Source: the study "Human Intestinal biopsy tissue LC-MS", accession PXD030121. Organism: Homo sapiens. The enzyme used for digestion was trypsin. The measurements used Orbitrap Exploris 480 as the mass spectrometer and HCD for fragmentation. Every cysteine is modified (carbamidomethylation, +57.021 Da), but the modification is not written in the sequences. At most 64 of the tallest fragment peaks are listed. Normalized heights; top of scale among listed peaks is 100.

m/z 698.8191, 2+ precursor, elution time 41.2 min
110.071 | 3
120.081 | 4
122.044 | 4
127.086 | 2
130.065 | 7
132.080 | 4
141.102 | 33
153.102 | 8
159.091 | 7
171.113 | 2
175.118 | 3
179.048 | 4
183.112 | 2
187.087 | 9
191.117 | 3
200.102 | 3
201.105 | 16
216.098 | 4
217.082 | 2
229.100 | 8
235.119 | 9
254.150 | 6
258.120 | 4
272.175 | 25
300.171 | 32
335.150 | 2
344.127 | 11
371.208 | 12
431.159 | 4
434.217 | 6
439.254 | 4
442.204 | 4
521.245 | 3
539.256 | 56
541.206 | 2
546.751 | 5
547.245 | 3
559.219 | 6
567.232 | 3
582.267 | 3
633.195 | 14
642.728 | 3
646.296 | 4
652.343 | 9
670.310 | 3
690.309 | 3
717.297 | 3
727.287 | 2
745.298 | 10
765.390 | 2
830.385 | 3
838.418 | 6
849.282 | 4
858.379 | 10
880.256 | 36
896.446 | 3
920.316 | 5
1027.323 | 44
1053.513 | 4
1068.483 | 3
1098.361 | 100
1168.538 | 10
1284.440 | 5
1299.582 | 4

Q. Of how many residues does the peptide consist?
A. The peptide has 12 residues.

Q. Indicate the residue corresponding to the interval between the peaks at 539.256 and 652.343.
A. The step is 113.087; leucine or isoleucine (L/I) has residue mass 113.084 and matches it.

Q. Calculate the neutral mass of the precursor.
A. It is 1395.624 Da, since (m/z − 1.00728) × 2 gives that value.

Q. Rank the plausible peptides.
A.
  PMDSQWIPHAQS, almost certain

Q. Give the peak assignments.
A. 442.20 = y4+, 539.26 = y5+ +P, 652.34 = y6+ +I, 838.42 = y7+ +W, 1053.51 = y9+ +SQ, 1168.54 = y10+ +D, 1299.58 = y11+ +M, 229.10 = b2+ +PM, 344.13 = b3+ +D, 431.16 = b4+ +S, 559.22 = b5+ +Q, 745.30 = b6+ +W, 858.38 = b7+ +I, 546.75 = b9++ +PH, 582.27 = b10++ +A, 646.30 = b11++ +Q, 216.10 = y2-H2O+, 217.08 = y2-NH3+, 521.25 = y5-H2O+, 541.21 = b5-H2O+, 727.29 = b6-H2O+, 201.11 = a2+, 717.30 = a6+, 830.39 = a7+, 690.31 = parent-NH3++, 434.22 = int(PHAQ), 110.07 = immonium H, 159.09 = immonium W

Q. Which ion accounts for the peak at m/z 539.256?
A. m/z 539.256 is identified as y5+, representing the last 5 residues (PHAQS), charge 1+.

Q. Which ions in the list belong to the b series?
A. b2, b3, b4, b5, b6, b7, b9, b10 and b11.

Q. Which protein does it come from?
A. Signal transducer and activator of transcription 5B (STAT5B, P51692), residues 776 to 787.

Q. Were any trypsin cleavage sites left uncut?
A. Zero.